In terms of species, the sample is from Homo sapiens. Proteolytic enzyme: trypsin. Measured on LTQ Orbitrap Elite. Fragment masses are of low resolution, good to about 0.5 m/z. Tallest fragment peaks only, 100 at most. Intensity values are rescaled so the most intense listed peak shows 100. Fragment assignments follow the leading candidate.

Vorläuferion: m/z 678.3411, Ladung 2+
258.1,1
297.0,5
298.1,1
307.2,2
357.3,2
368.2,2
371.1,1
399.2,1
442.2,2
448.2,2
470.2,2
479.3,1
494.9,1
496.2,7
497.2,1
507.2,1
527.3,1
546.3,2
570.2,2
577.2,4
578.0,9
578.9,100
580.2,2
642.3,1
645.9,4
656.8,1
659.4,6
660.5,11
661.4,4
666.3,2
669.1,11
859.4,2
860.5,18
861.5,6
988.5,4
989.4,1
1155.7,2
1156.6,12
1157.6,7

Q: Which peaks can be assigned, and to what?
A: 448.2: y4; 577.2: y5 +E; 860.5: y8 +PAD; 1156.6: y11 +PAQ; 578.9: y11^2; 297.0: b3 +AQP; 368.2: b4 +A; 496.2: b5 +Q; 479.3: b5-NH3; 669.1: prec-H2O^2; 497.2: b5 isotope; 861.5: y8 isotope; 1157.6: y11 isotope

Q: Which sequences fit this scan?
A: AQPAQPADEPAEK[+4.0251]
How sure: 99%